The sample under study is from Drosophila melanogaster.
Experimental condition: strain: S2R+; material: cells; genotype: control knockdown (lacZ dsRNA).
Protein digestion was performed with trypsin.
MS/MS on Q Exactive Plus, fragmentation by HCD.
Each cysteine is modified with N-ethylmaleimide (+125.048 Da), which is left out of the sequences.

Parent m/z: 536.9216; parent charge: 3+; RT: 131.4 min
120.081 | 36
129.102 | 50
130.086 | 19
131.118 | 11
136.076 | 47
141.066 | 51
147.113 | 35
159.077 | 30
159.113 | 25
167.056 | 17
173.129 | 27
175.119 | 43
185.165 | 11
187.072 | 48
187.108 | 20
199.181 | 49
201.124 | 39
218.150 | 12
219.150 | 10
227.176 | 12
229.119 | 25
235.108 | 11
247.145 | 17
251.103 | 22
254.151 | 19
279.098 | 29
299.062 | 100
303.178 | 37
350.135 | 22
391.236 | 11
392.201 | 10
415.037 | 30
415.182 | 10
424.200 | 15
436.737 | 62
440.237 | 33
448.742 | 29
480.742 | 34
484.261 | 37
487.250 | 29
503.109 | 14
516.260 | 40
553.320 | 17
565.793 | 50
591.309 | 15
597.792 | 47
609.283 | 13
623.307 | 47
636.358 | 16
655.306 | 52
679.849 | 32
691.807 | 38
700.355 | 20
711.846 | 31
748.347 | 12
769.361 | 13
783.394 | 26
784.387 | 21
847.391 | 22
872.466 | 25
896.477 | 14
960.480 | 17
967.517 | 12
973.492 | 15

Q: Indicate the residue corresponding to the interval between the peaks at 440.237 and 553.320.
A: The residue matching the gap of 113.083 is leucine or isoleucine (L/I), residue mass 113.084.

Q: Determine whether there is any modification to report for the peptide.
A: Yes, specifically oxidation on M8 and oxidation on M9.

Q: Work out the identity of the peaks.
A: y(1) +R at 175.119, y(2) +Q at 303.178, y(3) +H at 440.237, y(4) +L at 553.320, y(5) +M[Oxidation] at 700.355, y(6) +M[Oxidation] at 847.391, y(6)^2+ at 424.200, y(7) +L at 960.480, y(7)^2+ at 480.742, y(8)^2+ +A at 516.260, y(9)^2+ +Y at 597.792, y(10)^2+ +D at 655.306, y(11)^2+ +L at 711.846, y(12)^2+ +D at 769.361, b(2) +AD at 187.072, b(4) +LD at 415.182, y(5)-64 at 636.358, y(6)-64 at 783.394, y(6)-64^2+ at 392.201, y(7)-64 at 896.477, y(7)-64^2+ at 448.742, y(8)-64 at 967.517, y(8)-64^2+ at 484.261, y(9)-64^2+ at 565.793, y(10)-64^2+ at 623.307, y(11)-64^2+ at 679.849, a(2) at 159.077, int(DYA) at 350.135, imm(Y) at 136.076

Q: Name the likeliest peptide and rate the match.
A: ADLDYALM[Oxidation]M[Oxidation]LHQR (prob. 99%)

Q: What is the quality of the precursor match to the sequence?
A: m/z calculated: 536.9218. Resulting error: -0.4 ppm.

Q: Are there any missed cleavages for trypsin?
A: No.

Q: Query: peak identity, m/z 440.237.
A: m/z: 440.237 | Ion: y(3) | Description: the last 3 residues (HQR), charge 1+